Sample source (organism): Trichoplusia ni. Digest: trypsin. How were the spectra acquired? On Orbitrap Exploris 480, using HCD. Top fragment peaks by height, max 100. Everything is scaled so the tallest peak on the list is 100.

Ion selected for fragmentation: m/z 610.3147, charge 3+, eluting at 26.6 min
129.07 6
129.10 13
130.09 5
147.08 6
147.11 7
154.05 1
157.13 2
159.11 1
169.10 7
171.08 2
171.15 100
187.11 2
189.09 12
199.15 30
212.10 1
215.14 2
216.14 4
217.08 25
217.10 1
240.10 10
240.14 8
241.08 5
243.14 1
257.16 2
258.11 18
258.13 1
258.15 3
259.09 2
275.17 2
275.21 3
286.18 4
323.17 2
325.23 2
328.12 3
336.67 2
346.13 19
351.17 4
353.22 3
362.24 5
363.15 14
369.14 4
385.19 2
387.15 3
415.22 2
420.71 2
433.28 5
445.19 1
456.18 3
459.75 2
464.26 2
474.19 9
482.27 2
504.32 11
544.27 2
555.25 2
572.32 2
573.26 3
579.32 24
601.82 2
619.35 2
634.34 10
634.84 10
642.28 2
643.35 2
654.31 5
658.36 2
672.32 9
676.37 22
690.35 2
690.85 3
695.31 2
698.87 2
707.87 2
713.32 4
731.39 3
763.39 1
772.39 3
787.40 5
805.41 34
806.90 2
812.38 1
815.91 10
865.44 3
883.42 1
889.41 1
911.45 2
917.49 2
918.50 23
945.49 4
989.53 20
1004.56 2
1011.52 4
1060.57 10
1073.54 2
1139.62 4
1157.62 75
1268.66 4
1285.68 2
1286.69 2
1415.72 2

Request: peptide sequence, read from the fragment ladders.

The neutral mass is 1827.922 Da for the 3+ precursor at m/z 610.3147.

From a start of water plus a proton (19.018), the y ions read from the C-terminal end:
y1 147.11: +128.09 = K
y2 275.21: +128.10 = K
y3 362.24: +87.03 = S
y4 433.28: +71.04 = A
y5 504.32: +71.04 = A
y6 619.35: +115.03 = D
y7 676.37: +57.02 = G
y8 805.41: +129.04 = E
y9 918.50: +113.09 = L/I
y10 989.53: +71.03 = A
y11 1060.57: +71.04 = A
y12 1157.62: +97.05 = P
y13 1285.68: +128.06 = Q
MH+ exceeds the last y ion by 543.25, corresponding to residues not identified by this step

b ions, from the N-terminus, starting at a proton (1.007):
b2 199.15: +198.14 = a gap consistent with V + V
b3 286.18: +87.03 = S
b4 415.22: +129.04 = E
b5 544.27: +129.05 = E
b6 672.32: +128.05 = Q
b? 911.45: +239.13 = residues not identified by this step

Combined: <198.14>SEEQPAALEGDAASKK. These steps give only the mass of each gap. Any L could be I.

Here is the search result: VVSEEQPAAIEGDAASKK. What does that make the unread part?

198.14: VV, 198.137 by calculation
Peptide mass: 1827.921 Da (calculated).

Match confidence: 99%
Marked peaks: 129.10 is y1-18 | 130.09 is y1-17 | 147.11 is y1 | 159.11 is internal VS-28 | 169.10 is internal PA | 171.15 is a2 | 187.11 is internal VS | 189.09 is internal SE-28 | 199.15 is b2 | 215.14 is internal IE-28 | 216.14 is internal SK | 217.08 is internal SE | 240.10 is internal EQ-18 | 240.14 is internal PAA | 241.08 is internal EE-18 | 243.14 is internal IE | 258.11 is internal EQ | 259.09 is internal EE | 275.21 is y2 | 286.18 is b3 | 328.12 is internal SEE-18 | 346.13 is internal SEE | 353.22 is internal PAAI | 362.24 is y3 | 369.14 is internal EEQ-18 | 387.15 is internal EEQ | 415.22 is b4 | 433.28 is y4 | 445.19 is internal VSEE | 459.75 is y9(2+) | 474.19 is internal SEEQ | 482.27 is internal PAAIE | 504.32 is y5 | 544.27 is b5 | 579.32 is y12(2+) | 619.35 is y6 | 634.34 is y13-18(2+) | 634.84 is y13-17(2+) | 643.35 is y13(2+) | 654.31 is b6-18 | 658.36 is y7-18 | 672.32 is b6 | 676.37 is y7 | 698.87 is y14-18(2+) | 707.87 is y14(2+) | 763.39 is y15-18(2+) | 772.39 is y15(2+) | 787.40 is y8-18 | 805.41 is y8 | 806.90 is y16-18(2+) | 815.91 is y16(2+) | 865.44 is y17(2+) | 911.45 is b9 | 918.50 is y9 | 989.53 is y10 | 1060.57 is y11 | 1139.62 is y12-18 | 1157.62 is y12 | 1268.66 is y13-17 | 1285.68 is y13 | 1286.69 is y13 iso1